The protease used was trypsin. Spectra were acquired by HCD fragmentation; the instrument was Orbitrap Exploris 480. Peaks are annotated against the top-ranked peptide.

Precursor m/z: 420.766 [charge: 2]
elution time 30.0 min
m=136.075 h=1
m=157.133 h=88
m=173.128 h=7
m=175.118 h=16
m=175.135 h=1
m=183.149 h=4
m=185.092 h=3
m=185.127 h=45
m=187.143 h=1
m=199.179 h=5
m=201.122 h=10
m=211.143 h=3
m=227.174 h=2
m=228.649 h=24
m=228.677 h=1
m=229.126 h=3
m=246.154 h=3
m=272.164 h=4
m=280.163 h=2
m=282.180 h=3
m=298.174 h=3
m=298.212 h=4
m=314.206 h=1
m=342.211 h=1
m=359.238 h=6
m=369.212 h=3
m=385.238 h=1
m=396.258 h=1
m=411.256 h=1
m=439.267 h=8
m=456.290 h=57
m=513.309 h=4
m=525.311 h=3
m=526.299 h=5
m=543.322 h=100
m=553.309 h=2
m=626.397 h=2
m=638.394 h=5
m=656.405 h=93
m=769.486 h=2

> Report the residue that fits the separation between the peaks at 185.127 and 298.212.
Peak-to-peak difference 113.085; matches leucine or isoleucine (L/I), residue mass 113.084.

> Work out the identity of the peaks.
| m/z | ion |
|---|---|
| 175.118 | y1 +R |
| 246.154 | y2 +A |
| 359.238 | y3 +I |
| 456.290 | y4 +P |
| 228.649 | y4^2 |
| 543.322 | y5 +S |
| 272.164 | y5^2 |
| 656.405 | y6 +I |
| 769.486 | y7 +L |
| 185.127 | b2 +AL |
| 298.212 | b3 +I |
| 385.238 | b4 +S |
| 229.126 | y2-NH3 |
| 342.211 | y3-NH3 |
| 439.267 | y4-NH3 |
| 525.311 | y5-H2O |
| 526.299 | y5-NH3 |
| 638.394 | y6-H2O |
| 157.133 | a2 |
| 173.128 | IS-CO internal |
| 183.149 | PI-CO internal |
| 185.092 | SP internal |
| 199.179 | LI-CO internal |
| 201.122 | IS internal |
| 211.143 | PI internal |
| 227.174 | LI internal |
| 280.163 | ISP-H2O internal |
| 282.180 | PIA internal |
| 298.174 | ISP internal |
| 314.206 | LIS internal |
| 369.212 | SPIA internal |
| 411.256 | LISP internal |

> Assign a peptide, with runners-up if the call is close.
- ALISPIAR - very high